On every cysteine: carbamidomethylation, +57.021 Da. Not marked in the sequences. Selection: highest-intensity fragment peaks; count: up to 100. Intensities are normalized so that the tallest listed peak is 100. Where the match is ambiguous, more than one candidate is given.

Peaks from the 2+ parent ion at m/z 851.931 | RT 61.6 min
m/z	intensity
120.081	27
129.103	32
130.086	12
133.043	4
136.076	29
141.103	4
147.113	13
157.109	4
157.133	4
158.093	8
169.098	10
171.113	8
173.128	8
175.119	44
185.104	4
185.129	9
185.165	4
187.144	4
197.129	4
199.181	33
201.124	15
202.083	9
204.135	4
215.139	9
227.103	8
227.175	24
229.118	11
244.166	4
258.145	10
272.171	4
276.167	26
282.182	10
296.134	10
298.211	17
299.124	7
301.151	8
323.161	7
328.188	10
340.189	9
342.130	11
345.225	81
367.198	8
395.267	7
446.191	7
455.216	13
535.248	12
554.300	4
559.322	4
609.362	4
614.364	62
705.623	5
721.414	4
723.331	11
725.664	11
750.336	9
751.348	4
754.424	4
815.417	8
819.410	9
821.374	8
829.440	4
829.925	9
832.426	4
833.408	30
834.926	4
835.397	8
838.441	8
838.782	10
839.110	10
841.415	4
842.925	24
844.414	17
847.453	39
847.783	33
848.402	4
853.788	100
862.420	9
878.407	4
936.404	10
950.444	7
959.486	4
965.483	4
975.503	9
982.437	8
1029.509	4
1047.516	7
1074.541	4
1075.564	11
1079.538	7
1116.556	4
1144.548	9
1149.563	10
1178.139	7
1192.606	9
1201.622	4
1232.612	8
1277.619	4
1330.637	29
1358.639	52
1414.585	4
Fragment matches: y1 +R at 175.119, y3 +GL at 345.225, y5 +VD at 559.322, y7 +CE at 848.402, y10 +SLT at 1149.563, y11 +Q at 1277.619, b1 +[+27.9949]-R at 185.104, b4 +QIQ at 554.300, b6 +SL at 754.424, b9 +TCE at 1144.548, b11 +VD at 1358.639, y1-NH3 at 158.093, b2-NH3 at 296.134, b7-NH3 at 838.441, a1 at 157.109, a9 at 1116.556, precursor-H2O++ at 842.925, imm(C(cam)) at 133.043
Assignment: [+27.9949]-RQIQSLTCEVDGLR, probability 70%
Neutral mass: 1701.847 Da

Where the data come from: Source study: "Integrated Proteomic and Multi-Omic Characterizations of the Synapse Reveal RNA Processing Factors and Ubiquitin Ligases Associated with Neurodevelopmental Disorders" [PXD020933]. The study covers Homo sapiens and Mus musculus. Proteins were proteolysed with trypsin. Note that the data were acquired on Q Exactive with HCD fragmentation.